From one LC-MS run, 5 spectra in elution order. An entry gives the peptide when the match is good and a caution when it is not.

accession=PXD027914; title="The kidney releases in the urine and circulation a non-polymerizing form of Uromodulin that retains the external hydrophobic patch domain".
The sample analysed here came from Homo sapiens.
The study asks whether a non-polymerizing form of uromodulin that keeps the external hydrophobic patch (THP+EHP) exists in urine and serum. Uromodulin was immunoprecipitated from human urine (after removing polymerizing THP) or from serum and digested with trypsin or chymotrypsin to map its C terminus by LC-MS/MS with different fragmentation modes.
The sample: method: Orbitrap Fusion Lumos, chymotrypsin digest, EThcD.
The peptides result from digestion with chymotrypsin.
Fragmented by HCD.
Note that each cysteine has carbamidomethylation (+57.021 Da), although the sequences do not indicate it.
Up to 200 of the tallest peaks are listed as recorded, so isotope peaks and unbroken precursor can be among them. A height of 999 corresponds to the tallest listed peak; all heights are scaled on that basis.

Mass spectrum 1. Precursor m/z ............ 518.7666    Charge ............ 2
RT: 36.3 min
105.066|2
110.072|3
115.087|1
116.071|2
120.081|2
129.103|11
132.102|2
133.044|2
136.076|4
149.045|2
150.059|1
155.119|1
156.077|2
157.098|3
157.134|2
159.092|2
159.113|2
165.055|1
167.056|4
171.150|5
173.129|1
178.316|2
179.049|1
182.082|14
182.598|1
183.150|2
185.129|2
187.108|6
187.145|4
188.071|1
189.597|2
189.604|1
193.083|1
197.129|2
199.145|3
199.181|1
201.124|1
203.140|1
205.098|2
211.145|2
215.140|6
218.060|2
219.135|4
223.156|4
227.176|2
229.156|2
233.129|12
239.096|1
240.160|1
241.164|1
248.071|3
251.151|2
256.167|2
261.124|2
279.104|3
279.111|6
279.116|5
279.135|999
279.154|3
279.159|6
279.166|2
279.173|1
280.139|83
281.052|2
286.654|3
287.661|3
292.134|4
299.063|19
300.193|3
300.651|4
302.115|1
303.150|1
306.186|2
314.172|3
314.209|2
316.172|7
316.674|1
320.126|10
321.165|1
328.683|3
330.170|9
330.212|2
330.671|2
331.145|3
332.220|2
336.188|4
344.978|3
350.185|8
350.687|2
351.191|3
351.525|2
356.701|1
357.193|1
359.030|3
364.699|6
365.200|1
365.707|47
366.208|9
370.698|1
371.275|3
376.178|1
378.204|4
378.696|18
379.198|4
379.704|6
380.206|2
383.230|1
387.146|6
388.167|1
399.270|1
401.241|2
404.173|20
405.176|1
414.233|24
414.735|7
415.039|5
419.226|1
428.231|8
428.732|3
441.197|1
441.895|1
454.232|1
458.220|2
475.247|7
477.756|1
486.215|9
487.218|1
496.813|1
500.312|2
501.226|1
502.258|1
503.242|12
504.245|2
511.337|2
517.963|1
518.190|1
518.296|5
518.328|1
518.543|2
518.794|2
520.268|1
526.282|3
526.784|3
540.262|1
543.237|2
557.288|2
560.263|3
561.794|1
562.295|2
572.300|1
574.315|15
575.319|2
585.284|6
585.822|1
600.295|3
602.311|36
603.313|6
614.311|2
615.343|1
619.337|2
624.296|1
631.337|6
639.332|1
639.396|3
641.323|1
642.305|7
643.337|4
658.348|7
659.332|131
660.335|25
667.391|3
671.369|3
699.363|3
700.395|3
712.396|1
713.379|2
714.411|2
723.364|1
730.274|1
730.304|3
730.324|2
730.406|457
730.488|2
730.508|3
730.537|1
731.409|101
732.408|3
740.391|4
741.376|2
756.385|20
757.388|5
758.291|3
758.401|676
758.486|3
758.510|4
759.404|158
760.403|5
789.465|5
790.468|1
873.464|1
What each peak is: int VG-28 at 129.103 | immonium C(cam) at 133.044 | immonium Y at 136.076 | int VG at 157.098 | int VV-28 at 171.150 | y1 at 182.082 | int VP at 197.129 | int VV at 199.145 | b2 at 248.071 | int VVG at 256.167 | y2-18 at 261.124 | y2 at 279.135 | b6-18^2 at 321.165 | b6^2 at 330.170 | b6^2 iso1 at 330.671 | b7-18^2 at 370.698 | a3 at 376.178 | y3 at 378.204 | b3-17 at 387.146 | b3 at 404.173 | b3 iso1 at 405.176 | b8-18^2 at 419.226 | b8^2 at 428.231 | b8^2 iso1 at 428.732 | y8^2 at 475.247 | b4-17 at 486.215 | b4-17 iso1 at 487.218 | b4 at 503.242 | b4 iso1 at 504.245 | a5 at 574.315 | a5 iso1 at 575.319 | b5-17 at 585.284 | b5 at 602.311 | b5 iso1 at 603.313 | a6 at 631.337 | b6-18 at 641.323 | b6-17 at 642.305 | b6 at 659.332 | b6 iso1 at 660.335 | a7 at 730.406 | b7-18 at 740.391 | b7-17 at 741.376 | b7 at 758.401 | b7 iso1 at 759.404 | b7 iso2 at 760.403 | y7 at 789.465 | y7 iso1 at 790.468
Leading candidate: SCRVVGVPY
Match confidence: very strong, 98%
Calculated monoisotopic mass: 1035.5172 Da
Explained intensity: 80%
Residues the ladder does not order: none

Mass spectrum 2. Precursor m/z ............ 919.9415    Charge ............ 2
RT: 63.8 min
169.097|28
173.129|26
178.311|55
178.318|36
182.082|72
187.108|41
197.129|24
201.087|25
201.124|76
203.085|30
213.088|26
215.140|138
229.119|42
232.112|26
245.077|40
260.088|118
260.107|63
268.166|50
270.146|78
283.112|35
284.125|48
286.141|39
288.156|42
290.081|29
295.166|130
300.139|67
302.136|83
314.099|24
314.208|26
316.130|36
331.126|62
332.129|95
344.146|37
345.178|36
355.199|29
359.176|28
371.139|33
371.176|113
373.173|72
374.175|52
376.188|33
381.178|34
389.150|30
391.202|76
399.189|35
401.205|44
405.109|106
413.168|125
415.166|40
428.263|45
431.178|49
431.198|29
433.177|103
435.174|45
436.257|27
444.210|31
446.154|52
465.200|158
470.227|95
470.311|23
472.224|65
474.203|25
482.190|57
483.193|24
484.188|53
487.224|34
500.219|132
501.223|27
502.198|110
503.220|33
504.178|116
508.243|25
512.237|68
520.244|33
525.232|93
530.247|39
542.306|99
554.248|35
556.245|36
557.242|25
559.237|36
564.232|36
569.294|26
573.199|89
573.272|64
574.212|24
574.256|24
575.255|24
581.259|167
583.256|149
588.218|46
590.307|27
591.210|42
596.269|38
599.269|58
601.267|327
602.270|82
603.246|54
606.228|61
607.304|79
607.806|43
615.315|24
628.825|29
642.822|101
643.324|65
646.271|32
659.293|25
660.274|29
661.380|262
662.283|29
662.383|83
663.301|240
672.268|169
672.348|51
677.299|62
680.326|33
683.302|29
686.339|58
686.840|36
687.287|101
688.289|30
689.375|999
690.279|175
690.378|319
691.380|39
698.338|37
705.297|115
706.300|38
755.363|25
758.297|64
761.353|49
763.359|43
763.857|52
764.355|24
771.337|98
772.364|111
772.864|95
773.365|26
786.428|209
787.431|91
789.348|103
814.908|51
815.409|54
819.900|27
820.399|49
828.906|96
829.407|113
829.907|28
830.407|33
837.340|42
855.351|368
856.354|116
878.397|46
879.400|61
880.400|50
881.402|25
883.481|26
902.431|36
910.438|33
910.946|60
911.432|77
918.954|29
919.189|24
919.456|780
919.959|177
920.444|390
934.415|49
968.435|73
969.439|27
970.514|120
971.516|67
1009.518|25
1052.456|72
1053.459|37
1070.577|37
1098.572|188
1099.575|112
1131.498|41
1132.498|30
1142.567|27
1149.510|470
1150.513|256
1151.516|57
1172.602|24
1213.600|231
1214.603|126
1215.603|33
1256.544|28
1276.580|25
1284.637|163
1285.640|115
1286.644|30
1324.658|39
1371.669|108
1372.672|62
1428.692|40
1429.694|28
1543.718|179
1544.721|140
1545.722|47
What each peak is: none made
Leading candidate: no confident match

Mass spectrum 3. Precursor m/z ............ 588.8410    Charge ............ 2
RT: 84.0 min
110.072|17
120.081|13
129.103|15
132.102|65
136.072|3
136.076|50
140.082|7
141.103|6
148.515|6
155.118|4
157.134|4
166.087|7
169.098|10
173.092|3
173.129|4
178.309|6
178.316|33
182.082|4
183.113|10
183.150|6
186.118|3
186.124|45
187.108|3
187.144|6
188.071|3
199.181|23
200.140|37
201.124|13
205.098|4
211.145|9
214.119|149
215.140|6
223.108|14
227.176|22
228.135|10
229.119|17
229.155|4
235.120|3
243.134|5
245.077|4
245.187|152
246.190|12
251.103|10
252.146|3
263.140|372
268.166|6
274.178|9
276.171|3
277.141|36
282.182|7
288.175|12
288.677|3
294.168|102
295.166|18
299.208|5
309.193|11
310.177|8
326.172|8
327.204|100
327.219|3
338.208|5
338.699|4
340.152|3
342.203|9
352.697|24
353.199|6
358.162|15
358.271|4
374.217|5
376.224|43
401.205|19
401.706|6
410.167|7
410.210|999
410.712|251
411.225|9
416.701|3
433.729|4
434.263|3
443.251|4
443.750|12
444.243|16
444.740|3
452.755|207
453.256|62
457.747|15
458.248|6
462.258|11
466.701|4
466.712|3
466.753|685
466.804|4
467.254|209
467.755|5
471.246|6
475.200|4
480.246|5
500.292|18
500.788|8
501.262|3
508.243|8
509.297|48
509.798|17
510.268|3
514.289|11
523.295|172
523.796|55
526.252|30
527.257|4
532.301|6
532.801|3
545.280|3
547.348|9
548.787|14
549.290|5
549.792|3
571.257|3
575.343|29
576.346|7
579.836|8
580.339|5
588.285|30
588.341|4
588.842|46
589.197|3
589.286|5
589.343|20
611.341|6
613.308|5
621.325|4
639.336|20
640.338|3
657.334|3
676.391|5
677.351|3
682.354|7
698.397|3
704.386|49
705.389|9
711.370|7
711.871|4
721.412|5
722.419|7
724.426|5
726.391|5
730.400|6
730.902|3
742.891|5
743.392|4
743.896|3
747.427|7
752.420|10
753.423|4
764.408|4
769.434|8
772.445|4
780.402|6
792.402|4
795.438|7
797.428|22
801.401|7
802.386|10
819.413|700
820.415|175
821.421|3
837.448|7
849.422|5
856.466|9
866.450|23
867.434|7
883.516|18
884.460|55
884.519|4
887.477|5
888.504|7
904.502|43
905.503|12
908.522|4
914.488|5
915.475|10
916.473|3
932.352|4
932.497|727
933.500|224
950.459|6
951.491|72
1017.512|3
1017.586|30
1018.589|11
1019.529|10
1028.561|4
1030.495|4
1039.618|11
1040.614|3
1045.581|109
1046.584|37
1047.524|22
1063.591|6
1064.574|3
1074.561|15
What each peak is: immonium H at 110.072 | y1 at 132.102 | int PA-28 at 141.103 | int PA at 169.098 | int DL-28 at 201.124 | int LE-28 at 215.140 | y2-18 at 227.176 | int DL at 229.119 | int LE at 243.134 | int ED at 245.077 | y2 at 245.187 | y2 iso1 at 246.190 | b2-17 at 277.141 | int PAL at 282.182 | b5^2 at 288.175 | b5^2 iso1 at 288.677 | b2 at 294.168 | int LED-18 at 340.152 | int DLL at 342.203 | b6^2 at 352.697 | b6^2 iso1 at 353.199 | int LED at 358.162 | y3 at 358.271 | b7-18^2 at 401.205 | b7-18^2 iso1 at 401.706 | b7^2 at 410.210 | b7^2 iso1 at 410.712 | int PALE at 411.225 | a4 at 434.263 | b4-18 at 444.243 | b8-18^2 at 457.747 | b8-18^2 iso1 at 458.248 | b4 at 462.258 | b8^2 at 466.753 | b8^2 iso1 at 467.254 | b8^2 iso2 at 467.755 | int LEDL at 471.246 | b9-18^2 at 514.289 | b9^2 at 523.295 | b9^2 iso1 at 523.796 | int PALED at 526.252 | int PALED iso1 at 527.257 | a5 at 547.348 | b5 at 575.343 | b5 iso1 at 576.346 | p-18^2 at 579.836 | p-18^2 iso1 at 580.339 | p^2 at 588.842 | p^2 iso1 at 589.343 | int PALEDL at 639.336 | int PALEDL iso1 at 640.338 | a6 at 676.391 | b6 at 704.386 | b6 iso1 at 705.389 | b7-18 at 801.401 | b7-17 at 802.386 | b7 at 819.413 | b7 iso1 at 820.415 | b7 iso2 at 821.421 | y8 at 883.516 | y8 iso1 at 884.519 | a8 at 904.502 | a8 iso1 at 905.503 | b8-18 at 914.488 | b8-17 at 915.475 | b8-17 iso1 at 916.473 | b8 at 932.497 | b8 iso1 at 933.500 | a9 at 1017.586 | a9 iso1 at 1018.589 | b9-17 at 1028.561 | y9 at 1039.618 | y9 iso1 at 1040.614 | b9 at 1045.581 | b9 iso1 at 1046.584
Leading candidate: HRPALEDLLL
Match confidence: very strong, 98%
Calculated monoisotopic mass: 1175.6663 Da
Explained intensity: 73%
Residues the ladder does not order: P3-A4

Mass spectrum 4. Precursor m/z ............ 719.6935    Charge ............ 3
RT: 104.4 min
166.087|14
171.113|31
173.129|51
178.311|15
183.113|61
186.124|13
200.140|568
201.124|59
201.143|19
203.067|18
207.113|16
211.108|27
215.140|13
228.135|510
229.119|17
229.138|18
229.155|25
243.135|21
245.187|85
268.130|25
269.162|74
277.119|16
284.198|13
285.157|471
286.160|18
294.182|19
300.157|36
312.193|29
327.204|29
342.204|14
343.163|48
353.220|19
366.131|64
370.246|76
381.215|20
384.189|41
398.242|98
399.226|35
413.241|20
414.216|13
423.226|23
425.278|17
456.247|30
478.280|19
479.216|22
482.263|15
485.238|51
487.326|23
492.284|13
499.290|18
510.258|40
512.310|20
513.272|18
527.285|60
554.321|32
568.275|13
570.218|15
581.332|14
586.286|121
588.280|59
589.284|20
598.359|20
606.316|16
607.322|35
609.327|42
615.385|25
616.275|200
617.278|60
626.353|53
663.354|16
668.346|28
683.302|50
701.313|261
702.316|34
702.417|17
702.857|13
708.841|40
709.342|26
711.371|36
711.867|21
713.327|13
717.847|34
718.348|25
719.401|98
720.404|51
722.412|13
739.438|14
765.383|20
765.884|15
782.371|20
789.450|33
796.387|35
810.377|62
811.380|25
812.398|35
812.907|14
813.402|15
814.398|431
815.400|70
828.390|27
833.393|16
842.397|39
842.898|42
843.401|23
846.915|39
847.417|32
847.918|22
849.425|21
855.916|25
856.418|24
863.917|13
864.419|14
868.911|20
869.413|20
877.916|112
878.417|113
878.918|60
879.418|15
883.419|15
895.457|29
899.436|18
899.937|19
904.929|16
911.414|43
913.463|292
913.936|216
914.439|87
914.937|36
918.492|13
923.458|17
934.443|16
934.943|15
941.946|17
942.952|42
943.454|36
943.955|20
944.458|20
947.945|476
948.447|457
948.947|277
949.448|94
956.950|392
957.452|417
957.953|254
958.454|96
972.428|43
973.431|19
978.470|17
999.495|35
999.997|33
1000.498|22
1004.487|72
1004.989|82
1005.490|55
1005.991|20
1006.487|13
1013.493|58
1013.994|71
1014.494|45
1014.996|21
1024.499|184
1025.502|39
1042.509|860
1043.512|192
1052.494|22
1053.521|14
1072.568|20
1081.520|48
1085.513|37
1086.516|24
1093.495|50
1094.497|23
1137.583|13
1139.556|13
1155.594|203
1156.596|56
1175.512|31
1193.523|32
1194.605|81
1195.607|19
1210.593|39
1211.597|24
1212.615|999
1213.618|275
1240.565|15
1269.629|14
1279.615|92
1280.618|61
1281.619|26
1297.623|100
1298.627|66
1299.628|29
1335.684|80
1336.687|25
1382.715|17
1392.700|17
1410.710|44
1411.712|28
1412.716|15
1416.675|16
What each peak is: b2 at 203.067 | y2 at 245.187 | b3 at 366.131 | b4 at 479.216 | a5 at 588.280 | a5 iso1 at 589.284 | b5 at 616.275 | b5 iso1 at 617.278 | b6 at 713.327 | b7 at 812.398 | b7 iso1 at 813.402 | b14-18^2 at 833.393 | b14^2 at 842.397 | b14^2 iso1 at 842.898 | b14^2 iso2 at 843.401 | b15-18^2 at 868.911 | b15-18^2 iso1 at 869.413 | b15^2 at 877.916 | b15^2 iso1 at 878.417 | b15^2 iso2 at 878.918 | b15^2 iso3 at 879.418 | b16-17^2 at 904.929 | b17-18^2 at 947.945 | b17-18^2 iso1 at 948.447 | b17-18^2 iso2 at 948.947 | b17-18^2 iso3 at 949.448 | b17^2 at 956.950 | b17^2 iso1 at 957.452 | b17^2 iso2 at 957.953 | b17^2 iso3 at 958.454 | b8 at 972.428 | b8 iso1 at 973.431 | b18-18^2 at 1004.487 | b18-18^2 iso1 at 1004.989 | b18-18^2 iso2 at 1005.490 | b18-18^2 iso3 at 1005.991 | b18^2 at 1013.493 | b18^2 iso1 at 1013.994 | b18^2 iso2 at 1014.494 | b18^2 iso3 at 1014.996 | y10 at 1072.568 | b9 at 1085.513 | b9 iso1 at 1086.516
Leading candidate: SDYIHPVCLPDRETAASLL
Match confidence: very strong, 99%
Calculated monoisotopic mass: 2156.0572 Da
Explained intensity: 29%
Residues the ladder does not order: S1-D2, P10-T14, A16-S17

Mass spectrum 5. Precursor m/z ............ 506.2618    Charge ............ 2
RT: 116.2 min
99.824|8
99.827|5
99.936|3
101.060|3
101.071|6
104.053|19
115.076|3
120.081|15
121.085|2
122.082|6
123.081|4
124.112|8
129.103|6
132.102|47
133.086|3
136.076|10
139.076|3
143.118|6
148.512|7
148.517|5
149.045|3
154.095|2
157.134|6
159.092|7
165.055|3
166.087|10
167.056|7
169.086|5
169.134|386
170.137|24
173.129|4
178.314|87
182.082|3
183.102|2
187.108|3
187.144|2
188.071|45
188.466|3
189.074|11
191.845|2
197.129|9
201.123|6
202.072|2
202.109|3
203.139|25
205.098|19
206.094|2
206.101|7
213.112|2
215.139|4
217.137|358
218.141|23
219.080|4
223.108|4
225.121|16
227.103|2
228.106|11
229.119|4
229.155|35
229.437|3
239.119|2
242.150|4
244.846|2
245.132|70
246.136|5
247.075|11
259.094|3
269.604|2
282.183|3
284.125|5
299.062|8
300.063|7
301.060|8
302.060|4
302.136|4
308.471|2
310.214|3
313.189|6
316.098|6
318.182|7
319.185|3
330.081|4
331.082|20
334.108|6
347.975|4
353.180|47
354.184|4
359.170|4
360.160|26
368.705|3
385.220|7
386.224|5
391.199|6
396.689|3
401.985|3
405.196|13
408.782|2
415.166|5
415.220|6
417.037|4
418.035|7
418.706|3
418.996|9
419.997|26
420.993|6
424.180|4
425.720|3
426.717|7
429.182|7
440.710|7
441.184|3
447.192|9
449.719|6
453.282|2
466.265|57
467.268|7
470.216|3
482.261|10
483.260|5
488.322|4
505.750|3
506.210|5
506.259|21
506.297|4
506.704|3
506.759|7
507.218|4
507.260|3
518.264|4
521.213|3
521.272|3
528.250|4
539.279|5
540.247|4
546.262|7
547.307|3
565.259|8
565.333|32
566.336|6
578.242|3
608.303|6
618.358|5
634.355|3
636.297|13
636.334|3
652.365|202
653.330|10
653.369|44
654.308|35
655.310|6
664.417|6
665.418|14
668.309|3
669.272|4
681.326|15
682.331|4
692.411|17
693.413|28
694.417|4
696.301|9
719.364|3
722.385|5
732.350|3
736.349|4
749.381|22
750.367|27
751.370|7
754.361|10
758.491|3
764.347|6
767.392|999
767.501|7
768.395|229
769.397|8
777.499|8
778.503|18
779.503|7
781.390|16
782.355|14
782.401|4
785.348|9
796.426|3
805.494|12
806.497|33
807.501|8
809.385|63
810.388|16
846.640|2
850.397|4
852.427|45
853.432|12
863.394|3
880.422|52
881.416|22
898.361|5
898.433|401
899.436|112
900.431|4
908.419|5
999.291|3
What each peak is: none made
Leading candidate: not identified